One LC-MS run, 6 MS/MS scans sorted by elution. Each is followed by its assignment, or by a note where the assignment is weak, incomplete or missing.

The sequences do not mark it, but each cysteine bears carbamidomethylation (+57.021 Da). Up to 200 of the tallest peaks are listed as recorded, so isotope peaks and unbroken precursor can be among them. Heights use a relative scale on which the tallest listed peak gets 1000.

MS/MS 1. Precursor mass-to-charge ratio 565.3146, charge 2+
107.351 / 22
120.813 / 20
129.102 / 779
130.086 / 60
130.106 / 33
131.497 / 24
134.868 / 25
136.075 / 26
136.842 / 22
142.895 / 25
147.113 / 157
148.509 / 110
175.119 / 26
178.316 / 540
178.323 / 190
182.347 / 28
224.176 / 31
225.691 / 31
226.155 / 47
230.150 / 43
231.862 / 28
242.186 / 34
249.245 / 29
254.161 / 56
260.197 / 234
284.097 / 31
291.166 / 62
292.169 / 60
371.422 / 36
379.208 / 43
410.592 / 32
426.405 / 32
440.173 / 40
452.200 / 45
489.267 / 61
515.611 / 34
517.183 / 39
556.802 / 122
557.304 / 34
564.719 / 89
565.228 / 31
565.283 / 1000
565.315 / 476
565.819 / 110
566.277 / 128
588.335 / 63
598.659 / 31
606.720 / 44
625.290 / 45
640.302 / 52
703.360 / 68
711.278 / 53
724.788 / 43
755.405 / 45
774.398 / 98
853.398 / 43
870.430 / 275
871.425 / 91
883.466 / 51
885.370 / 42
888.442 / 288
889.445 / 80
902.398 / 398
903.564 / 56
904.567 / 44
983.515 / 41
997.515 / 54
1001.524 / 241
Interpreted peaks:
147.113: y1
260.197: y2
489.267: y4
588.335: y5
703.360: y6
774.398: y7
888.442: y8
1001.524: y9
242.186: b2
755.405: b7
870.430: b8
983.515: b9
129.102: y1-H2O
130.086: y1-NH3
224.176: b2-H2O
853.398: b8-NH3
556.802: precursor-NH3 2+
565.315: precursor 2+
130.106: y1-H2O M+1
557.304: precursor-NH3 2+ M+1
565.819: precursor 2+ M+1
889.445: y8 M+1
Plausible peptides: {"KLNADVNDLK": "almost certain, 99%"}
Molecular formula: C48H84N14O17
Precursor mass error: +0.7 ppm
Share of listed intensity explained: 46%
Neutral mass: 1128.615 Da

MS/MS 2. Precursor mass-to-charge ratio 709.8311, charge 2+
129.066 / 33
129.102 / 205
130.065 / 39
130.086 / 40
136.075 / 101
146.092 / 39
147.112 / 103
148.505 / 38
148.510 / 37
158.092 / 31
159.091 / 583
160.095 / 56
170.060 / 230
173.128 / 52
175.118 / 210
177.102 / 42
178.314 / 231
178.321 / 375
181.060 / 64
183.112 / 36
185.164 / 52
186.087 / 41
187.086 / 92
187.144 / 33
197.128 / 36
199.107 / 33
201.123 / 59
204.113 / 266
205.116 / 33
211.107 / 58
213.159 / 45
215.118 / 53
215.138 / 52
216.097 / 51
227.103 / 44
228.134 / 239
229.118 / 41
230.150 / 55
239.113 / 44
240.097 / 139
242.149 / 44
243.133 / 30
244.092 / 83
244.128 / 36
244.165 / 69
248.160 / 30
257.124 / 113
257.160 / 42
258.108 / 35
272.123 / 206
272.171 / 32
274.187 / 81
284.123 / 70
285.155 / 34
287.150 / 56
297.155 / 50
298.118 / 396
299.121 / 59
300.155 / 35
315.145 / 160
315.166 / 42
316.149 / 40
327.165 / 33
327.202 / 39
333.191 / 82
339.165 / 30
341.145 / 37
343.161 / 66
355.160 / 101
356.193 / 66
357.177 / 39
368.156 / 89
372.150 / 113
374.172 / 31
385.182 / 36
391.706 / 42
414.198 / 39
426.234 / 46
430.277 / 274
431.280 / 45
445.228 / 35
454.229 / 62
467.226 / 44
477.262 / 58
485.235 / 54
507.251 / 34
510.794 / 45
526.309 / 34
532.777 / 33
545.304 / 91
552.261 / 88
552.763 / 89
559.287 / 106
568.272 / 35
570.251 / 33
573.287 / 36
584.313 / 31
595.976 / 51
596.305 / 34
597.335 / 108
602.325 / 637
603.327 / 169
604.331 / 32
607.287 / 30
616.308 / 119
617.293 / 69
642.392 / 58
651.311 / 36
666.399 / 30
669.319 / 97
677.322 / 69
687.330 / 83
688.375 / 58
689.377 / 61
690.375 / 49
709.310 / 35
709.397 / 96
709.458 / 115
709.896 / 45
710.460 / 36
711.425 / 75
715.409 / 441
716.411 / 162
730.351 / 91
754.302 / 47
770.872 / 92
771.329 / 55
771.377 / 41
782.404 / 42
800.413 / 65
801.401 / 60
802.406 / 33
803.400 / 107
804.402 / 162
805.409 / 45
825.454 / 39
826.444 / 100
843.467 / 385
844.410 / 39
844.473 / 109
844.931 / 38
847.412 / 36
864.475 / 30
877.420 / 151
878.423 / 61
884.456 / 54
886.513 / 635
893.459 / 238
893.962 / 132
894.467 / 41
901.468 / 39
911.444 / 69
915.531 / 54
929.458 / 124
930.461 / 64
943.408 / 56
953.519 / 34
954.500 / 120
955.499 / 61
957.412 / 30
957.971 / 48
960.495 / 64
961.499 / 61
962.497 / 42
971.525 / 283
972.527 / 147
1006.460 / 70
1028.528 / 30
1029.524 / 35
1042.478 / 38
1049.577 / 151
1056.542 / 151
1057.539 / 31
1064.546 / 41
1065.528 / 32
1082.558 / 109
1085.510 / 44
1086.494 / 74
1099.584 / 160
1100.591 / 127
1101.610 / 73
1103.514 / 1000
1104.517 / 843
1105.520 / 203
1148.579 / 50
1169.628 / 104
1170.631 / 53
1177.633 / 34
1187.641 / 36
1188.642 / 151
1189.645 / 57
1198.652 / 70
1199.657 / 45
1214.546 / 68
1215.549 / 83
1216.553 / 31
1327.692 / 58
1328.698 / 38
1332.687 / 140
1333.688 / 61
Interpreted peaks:
147.112: y1
333.191: y2
559.287: y4
616.308: y5
730.351: y6
877.420: y7
1006.460: y8
1103.514: y9
552.261: y9 2+
315.145: b2
129.102: y1-H2O
130.086: y1-NH3
1085.510: y9-H2O
1086.494: y9-NH3
1214.546: y10-NH3
607.287: y10-H2O 2+
298.118: b2-NH3
287.150: a2
284.123: int GPE
355.160: int QPE
374.172: int PEF
159.091: immonium W
160.095: immonium W M+1
299.121: b2-NH3 M+1
316.149: b2 M+1
552.763: y9 2+ M+1
878.423: y7 M+1
1104.517: y9 M+1
1105.520: y9 M+2
1215.549: y10-NH3 M+1
1216.553: y10-NH3 M+2
Plausible peptides: {"WQPEFNGPEWK isolated at M+1": "almost certain, 99%"}
Molecular formula: C68H88N16O18
Share of listed intensity explained: 27%
Neutral mass: 1417.648 Da (M+1 peak)

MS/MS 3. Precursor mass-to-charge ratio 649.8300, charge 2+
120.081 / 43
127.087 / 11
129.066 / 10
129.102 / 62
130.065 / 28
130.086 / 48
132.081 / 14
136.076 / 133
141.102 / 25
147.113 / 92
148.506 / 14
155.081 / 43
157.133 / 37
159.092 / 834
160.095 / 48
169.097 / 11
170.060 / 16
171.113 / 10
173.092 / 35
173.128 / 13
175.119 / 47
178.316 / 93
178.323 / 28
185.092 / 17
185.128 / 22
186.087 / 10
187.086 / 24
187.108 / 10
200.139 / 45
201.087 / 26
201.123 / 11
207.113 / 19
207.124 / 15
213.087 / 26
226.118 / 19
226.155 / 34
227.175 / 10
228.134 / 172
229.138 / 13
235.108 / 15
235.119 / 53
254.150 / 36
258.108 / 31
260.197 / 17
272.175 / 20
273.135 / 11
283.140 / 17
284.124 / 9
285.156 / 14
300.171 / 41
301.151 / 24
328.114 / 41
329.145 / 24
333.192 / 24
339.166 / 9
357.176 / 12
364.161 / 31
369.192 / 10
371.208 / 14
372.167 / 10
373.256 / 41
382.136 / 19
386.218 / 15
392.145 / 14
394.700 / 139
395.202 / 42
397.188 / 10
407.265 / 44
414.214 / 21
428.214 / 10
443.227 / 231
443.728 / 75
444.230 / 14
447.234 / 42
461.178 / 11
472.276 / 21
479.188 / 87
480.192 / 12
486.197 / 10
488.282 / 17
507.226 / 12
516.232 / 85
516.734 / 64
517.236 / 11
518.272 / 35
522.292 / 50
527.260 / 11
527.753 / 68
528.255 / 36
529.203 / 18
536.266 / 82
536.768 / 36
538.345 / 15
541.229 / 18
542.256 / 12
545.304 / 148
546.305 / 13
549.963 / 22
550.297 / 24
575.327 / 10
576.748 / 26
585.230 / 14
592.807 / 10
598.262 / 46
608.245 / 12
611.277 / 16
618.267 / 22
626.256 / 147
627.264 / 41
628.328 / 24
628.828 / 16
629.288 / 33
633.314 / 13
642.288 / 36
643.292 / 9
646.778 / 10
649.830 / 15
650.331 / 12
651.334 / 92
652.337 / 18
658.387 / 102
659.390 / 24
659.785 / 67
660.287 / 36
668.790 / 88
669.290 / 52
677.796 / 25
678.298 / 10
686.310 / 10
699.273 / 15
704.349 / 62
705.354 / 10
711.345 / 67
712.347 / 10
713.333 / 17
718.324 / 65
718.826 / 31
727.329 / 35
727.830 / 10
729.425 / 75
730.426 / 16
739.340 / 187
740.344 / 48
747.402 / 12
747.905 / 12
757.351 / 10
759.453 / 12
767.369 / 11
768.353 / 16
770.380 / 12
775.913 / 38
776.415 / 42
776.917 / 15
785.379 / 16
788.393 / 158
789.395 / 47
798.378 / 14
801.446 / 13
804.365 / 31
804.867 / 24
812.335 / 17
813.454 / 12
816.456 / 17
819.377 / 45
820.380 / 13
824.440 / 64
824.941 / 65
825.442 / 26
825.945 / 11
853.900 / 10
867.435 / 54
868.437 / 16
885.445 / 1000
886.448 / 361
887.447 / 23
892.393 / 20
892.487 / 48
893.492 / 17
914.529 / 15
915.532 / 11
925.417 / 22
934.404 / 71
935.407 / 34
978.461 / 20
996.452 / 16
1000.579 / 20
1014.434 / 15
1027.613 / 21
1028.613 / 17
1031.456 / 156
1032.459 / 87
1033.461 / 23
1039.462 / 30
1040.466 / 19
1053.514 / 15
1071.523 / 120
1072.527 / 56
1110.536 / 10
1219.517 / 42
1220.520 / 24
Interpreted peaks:
147.113: y1
260.197: y2
407.265: y3
522.292: y4
788.393: y6
394.700: y6 2+
885.445: y7
443.227: y7 2+
1071.523: y8
536.266: y8 2+
592.807: y9 2+
228.134: b2
414.214: b3
892.393: b7
1039.462: b8
129.102: y1-H2O
130.086: y1-NH3
770.380: y6-H2O
867.435: y7-H2O
1053.514: y8-H2O
527.260: y8-H2O 2+
527.753: y8-NH3 2+
200.139: a2
386.218: a3
649.830: precursor 2+
207.124: int PH-CO
235.119: int PH
272.175: int LW-CO
300.171: int LW
364.161: int PHE
382.136: int HED
392.145: int EDF
479.188: int PHED
529.203: int HEDF
626.256: int PHEDF
739.340: int PHEDFI
120.081: immonium F
159.092: immonium W
160.095: immonium W M+1
229.138: b2 M+1
395.202: y6 2+ M+1
443.728: y7 2+ M+1
444.230: y7 2+ M+2
480.192: int PHED M+1
528.255: y8-NH3 2+ M+1
536.768: y8 2+ M+1
627.264: int PHEDF M+1
650.331: precursor 2+ M+1
740.344: int PHEDFI M+1
789.395: y6 M+1
868.437: y7-H2O M+1
886.448: y7 M+1
887.447: y7 M+2
1040.466: b8 M+1
1072.527: y8 M+1
Plausible peptides: {"(+43.01)-ALWPHEDFIK": "more likely than not, 80%", "something else": "less likely, 20%"}
Neutral mass: 1297.645 Da

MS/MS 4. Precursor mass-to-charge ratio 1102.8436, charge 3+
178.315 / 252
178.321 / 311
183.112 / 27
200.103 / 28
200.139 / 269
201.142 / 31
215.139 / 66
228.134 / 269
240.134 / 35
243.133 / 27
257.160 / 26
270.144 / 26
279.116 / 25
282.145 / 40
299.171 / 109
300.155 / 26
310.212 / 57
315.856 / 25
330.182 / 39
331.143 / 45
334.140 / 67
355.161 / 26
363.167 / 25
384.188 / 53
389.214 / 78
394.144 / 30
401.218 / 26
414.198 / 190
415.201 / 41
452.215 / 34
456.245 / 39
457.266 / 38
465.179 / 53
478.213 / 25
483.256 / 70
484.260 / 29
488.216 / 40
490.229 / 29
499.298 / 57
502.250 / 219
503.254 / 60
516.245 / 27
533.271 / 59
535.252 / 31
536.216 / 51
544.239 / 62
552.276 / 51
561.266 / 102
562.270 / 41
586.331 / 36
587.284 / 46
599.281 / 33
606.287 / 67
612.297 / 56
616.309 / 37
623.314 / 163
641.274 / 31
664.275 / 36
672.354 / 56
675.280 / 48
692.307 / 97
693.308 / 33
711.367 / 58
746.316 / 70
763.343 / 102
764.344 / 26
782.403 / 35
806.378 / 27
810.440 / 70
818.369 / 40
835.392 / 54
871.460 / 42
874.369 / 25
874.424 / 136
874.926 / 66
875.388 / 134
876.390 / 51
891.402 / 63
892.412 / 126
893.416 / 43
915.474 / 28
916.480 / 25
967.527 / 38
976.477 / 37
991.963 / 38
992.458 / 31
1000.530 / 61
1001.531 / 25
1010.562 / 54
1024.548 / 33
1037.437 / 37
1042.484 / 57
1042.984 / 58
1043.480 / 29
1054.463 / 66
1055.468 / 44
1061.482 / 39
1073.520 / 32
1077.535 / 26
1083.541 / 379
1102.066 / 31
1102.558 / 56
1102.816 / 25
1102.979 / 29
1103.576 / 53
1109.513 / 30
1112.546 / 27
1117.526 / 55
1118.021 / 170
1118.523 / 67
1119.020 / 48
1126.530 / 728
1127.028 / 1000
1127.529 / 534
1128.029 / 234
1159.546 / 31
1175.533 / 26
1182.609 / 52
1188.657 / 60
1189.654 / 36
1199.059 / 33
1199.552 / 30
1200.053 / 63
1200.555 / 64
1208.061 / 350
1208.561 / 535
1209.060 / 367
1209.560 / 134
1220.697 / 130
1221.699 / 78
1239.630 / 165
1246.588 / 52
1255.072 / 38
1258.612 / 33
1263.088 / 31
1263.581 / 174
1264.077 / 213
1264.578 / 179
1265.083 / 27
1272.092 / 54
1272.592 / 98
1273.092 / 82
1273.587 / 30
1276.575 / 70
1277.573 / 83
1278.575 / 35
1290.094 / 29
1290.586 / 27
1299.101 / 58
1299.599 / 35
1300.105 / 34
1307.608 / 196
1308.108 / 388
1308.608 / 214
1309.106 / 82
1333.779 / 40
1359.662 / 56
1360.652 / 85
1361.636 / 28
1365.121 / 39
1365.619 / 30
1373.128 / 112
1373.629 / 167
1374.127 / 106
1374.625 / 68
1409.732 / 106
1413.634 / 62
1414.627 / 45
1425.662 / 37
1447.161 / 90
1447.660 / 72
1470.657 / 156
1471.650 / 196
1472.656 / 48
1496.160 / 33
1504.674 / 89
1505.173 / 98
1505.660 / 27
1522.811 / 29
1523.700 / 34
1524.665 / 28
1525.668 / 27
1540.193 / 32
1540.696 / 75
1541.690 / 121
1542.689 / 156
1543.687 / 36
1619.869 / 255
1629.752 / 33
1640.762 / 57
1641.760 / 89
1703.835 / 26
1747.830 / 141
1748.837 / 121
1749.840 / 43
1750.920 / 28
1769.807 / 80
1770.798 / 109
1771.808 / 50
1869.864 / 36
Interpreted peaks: -
Plausible peptides: not identified
Neutral mass: 3305.509 Da

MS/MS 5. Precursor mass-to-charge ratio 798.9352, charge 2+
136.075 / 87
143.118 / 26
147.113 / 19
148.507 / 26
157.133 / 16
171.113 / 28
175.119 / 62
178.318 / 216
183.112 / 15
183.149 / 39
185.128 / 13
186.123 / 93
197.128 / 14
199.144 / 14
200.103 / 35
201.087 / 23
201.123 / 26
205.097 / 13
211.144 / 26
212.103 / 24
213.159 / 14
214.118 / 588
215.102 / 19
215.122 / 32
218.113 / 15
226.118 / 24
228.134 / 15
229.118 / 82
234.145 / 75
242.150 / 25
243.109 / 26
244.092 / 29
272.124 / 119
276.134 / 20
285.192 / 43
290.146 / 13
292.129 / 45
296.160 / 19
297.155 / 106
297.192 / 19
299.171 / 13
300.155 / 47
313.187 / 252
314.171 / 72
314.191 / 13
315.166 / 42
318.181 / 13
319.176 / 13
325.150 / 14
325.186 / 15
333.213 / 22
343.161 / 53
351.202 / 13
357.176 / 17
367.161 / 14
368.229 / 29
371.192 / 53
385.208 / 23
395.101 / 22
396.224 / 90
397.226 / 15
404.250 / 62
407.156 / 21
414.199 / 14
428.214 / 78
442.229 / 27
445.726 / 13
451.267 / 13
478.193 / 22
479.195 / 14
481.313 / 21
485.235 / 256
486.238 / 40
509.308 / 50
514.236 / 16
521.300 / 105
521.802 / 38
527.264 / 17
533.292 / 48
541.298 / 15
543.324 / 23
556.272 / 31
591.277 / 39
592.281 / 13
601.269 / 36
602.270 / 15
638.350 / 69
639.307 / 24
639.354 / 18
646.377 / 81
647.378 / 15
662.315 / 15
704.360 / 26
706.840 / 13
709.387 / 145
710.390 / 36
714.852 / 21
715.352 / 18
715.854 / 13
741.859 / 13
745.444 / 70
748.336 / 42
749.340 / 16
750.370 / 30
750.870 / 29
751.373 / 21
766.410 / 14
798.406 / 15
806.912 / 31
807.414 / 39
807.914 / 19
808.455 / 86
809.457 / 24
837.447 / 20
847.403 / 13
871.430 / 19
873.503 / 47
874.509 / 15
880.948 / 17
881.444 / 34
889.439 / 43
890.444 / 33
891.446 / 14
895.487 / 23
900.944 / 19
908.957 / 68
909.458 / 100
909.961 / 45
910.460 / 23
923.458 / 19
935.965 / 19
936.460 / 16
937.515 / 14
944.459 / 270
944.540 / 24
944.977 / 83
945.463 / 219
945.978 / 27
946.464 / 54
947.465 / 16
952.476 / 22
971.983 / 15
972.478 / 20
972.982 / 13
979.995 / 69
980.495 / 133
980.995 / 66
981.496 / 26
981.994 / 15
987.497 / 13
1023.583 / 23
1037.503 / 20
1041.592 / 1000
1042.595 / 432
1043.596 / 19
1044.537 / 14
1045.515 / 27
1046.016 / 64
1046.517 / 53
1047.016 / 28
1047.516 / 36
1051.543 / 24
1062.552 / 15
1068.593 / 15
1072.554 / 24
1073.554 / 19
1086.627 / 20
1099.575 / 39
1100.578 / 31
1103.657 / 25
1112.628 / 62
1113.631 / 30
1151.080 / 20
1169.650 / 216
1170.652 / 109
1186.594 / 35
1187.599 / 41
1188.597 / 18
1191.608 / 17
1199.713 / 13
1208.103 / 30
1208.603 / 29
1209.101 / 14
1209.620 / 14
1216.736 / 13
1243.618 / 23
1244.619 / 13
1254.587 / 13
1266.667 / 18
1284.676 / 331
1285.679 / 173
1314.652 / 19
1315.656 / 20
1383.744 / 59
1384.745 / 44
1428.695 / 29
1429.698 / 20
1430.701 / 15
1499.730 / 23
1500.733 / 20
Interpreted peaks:
147.113: y1
234.145: y2
333.213: y3
404.250: y4
533.292: y5
646.377: y6
745.444: y7
873.503: y8
944.540: y9
1041.592: y10
521.300: y10 2+
1112.628: y11
1169.650: y12
1284.676: y13
1383.744: y14
214.118: b2
313.187: b3
428.214: b4
485.235: b5
556.272: b6
1023.583: y10-H2O
1266.667: y13-H2O
186.123: a2
285.192: a3
143.118: int AV-CO
171.113: int AV
199.144: int VV
200.103: int AQ
201.087: int EA
213.159: int VL
215.102: int VD
226.118: int GAP
228.134: int QV
244.092: int DGA
272.124: int VDG
297.155: int PAQ
299.171: int AQV
300.155: int EAV
314.171: int VVD
343.161: int VDGA
371.192: int VVDG
396.224: int PAQV
509.308: int PAQVL
638.350: int PAQVLE
215.122: b2 M+1
314.191: b3 M+1
397.226: int PAQV M+1
486.238: b5 M+1
521.802: y10 2+ M+1
639.354: int PAQVLE M+1
647.378: y6 M+1
874.509: y8 M+1
1042.595: y10 M+1
1043.596: y10 M+2
1113.631: y11 M+1
1170.652: y12 M+1
1285.679: y13 M+1
1384.745: y14 M+1
Plausible peptides: {"(+43.01)-AVVDGAPAQVLEAVSK": "highly likely, 90%"}
Molecular formula: C69H117N19O24
Precursor mass error: +2.5 ppm
Share of listed intensity explained: 55%
Neutral mass: 1595.856 Da

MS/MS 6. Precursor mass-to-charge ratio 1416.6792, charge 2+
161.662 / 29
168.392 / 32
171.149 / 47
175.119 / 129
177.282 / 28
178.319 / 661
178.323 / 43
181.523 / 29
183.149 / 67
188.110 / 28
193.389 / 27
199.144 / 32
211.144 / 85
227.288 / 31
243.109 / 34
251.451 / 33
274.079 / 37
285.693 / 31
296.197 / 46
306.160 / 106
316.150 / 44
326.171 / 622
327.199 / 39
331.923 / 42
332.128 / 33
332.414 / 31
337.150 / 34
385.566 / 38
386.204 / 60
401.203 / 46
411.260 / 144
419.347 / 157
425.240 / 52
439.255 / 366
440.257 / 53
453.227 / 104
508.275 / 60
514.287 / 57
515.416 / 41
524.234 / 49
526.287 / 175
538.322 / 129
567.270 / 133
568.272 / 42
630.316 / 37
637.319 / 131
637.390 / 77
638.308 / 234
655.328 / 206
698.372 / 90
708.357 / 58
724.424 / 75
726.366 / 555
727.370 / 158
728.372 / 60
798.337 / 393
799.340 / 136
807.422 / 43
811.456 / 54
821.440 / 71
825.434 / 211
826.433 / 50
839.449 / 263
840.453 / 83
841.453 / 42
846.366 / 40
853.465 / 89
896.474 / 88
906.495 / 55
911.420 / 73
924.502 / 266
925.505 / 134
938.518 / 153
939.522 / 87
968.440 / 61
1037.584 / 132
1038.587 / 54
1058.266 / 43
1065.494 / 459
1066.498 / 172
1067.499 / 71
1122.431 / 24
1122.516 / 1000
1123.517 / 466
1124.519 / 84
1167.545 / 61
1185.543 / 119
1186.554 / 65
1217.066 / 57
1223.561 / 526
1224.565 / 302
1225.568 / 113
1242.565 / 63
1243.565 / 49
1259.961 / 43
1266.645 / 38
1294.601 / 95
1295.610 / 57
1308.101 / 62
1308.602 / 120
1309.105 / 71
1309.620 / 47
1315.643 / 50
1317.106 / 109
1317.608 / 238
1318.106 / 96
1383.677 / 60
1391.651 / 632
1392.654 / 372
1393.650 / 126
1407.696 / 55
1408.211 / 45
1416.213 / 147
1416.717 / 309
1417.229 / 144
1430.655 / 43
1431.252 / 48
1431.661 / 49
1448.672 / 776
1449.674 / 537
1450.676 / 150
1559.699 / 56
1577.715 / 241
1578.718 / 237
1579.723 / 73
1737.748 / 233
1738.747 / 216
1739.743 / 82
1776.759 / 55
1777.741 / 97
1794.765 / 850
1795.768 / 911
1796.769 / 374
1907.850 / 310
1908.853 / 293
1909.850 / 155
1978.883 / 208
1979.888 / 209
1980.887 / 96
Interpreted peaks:
175.119: y1
306.160: y2
453.227: y3
567.270: y4
638.308: y5
798.337: y6
911.420: y7
968.440: y8
1065.494: y9
1122.516: y10
1223.561: y11
1294.601: y12
1391.651: y13
1448.672: y14
1577.715: y15
1737.748: y16
1794.765: y17
1907.850: y18
1978.883: y19
538.322: b5
853.465: b8
924.502: b9
1037.584: b10
1383.677: b13
1430.655: y14-H2O
1559.699: y15-H2O
1776.759: y17-H2O
1777.741: y17-NH3
906.495: b9-H2O
183.149: int IP-CO
211.144: int IP
316.150: int DLS
326.171: int PLD
439.255: int IPLD
526.287: int PLDLS
440.257: int IPLD M+1
568.272: y4 M+1
799.340: y6 M+1
925.505: b9 M+1
1038.587: b10 M+1
1066.498: y9 M+1
1067.499: y9 M+2
1123.517: y10 M+1
1124.519: y10 M+2
1224.565: y11 M+1
1225.568: y11 M+2
1295.610: y12 M+1
1392.654: y13 M+1
1393.650: y13 M+2
1431.661: y14-H2O M+1
1449.674: y14 M+1
1450.676: y14 M+2
1578.718: y15 M+1
1579.723: y15 M+2
1738.747: y16 M+1
1739.743: y16 M+2
1795.768: y17 M+1
1796.769: y17 M+2
1908.853: y18 M+1
1909.850: y18 M+2
1979.888: y19 M+1
1980.887: y19 M+2
Plausible peptides: {"VIPLDLSDALGCEGPATGPGLCANFMR isolated at M+1": "almost certain, 99%"}
Molecular formula: C121H195N33O39S3
Share of listed intensity explained: 68%
Neutral mass: 2831.344 Da (M+1 peak)

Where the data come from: Recorded for this sample: organism: Homo sapiens; method: Orbitrap Fusion Lumos, trypsin digest, EThcD. Peptides were produced with trypsin as the protease. Fragmentation was done with HCD.